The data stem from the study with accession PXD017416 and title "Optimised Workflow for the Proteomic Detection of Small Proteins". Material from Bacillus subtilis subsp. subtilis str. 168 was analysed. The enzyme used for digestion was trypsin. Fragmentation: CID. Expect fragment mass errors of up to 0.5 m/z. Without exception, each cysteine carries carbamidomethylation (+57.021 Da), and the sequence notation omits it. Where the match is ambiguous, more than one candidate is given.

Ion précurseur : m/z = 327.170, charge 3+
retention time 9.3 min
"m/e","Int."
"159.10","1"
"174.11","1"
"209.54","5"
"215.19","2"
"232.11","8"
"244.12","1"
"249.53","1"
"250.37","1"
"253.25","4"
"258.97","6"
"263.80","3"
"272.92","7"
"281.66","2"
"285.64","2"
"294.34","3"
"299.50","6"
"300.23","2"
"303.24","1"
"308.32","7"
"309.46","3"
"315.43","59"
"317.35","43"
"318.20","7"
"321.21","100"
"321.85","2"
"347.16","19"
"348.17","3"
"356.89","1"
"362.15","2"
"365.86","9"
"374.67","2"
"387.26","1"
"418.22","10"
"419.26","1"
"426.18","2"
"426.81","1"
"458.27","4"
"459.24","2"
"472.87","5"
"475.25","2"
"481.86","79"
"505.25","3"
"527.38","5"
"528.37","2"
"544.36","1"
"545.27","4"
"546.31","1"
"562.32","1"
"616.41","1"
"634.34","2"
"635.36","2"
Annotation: 209.54: y4^2+ | 232.11: y2 | 253.25: y5^2+ | 317.35: b6^2+ | 321.21: p-18^3+ | 347.16: y3 | 365.86: b7-18^2+ | 418.22: y4 | 419.26: y4 M+1 | 458.27: b4-17 | 459.24: b4-17 M+1 | 505.25: y5
Proposed sequence: QKFASADGR, high, 99%
Modifications: none
Bond coverage: 4 of 8
Protein match: Large ribosomal subunit protein bL31 (rpmE, Q03223)
Residues: 47-55
Species: Bacillus subtilis
Measured neutral mass: 978.488 Da